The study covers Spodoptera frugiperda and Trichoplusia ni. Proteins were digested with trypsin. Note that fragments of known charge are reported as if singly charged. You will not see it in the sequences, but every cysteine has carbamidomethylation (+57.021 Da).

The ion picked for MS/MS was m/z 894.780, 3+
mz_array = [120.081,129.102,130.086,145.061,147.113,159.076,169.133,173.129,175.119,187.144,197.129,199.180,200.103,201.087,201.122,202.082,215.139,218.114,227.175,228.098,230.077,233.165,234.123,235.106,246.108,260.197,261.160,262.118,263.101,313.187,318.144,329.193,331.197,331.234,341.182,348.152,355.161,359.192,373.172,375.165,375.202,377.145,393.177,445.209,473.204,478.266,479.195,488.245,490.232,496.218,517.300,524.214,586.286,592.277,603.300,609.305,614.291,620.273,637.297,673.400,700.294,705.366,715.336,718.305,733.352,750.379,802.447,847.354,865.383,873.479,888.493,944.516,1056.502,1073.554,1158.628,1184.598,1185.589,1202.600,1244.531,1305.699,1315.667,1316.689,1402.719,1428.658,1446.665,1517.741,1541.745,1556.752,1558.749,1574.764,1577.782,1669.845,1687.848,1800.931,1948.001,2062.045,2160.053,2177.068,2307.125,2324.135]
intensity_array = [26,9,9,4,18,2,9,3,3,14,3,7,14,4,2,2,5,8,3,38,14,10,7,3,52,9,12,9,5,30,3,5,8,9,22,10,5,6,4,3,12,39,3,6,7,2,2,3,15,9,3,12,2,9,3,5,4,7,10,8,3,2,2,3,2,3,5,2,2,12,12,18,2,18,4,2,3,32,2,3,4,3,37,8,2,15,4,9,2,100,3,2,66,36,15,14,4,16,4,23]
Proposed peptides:
1. SGTIFDNFLIGDSIEEAAERGEALK: confident, 99%
PTMs: none; Chemical formula: C117H184N30O42; Calculated monoisotopic mass: 2681.3184 Da; Explained intensity: 79%; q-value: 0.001; Protein: Calreticulin (LOC118281274, A0A2H1WNA6); Position in protein: 323-347; Protein's organism: Spodoptera frugiperda; Measured neutral mass: 2681.318 Da
What each peak is: 1574.764: y15; 1687.848: y16; 246.108: b3; 377.145: internal FDN; 228.098: b3-H2O; 1402.719: y13; 1800.931: y17; 1202.600: y11; 120.081: imm F; 2324.135: y21; 341.182: b4-H2O; 1073.554: y10; 944.516: y9; 147.113: y1; 2177.068: y20; 1948.001: y18; 1517.741: y14; 490.232: internal IFDN; 230.077: internal DN; 2062.045: y19; 187.144: internal TI-CO; 524.214: internal FDNF; 873.479: y8; 375.202: internal NFL; 261.160: internal IF; 233.165: internal IF-CO; 331.234: y3; 260.197: y2; 129.102: y1-H2O; 130.086: y1-NH3; 262.118: internal NF; 1556.752: y15-H2O; 218.114: a3; 331.197: a4; 673.400: y6; 199.180: internal LI-CO; 234.123: internal NF-CO; 359.192: b4; 263.101: internal FD; 215.139: internal TI; 802.447: y7; 145.061: b2; 2307.125: y21-NH3; 373.172: internal IGDS; 2160.053: y20-NH3; 201.087: internal EA; 718.305: b7-NH3; 197.129: internal TI-H2O; 235.106: internal FD-CO; 227.175: internal LI; 517.300: y5; 488.245: b5-H2O; 173.129: internal SI-CO; 1669.845: y16-H2O; 201.122: internal SI; 1184.598: y11-H2O; 202.082: internal DN-CO; 159.076: internal GT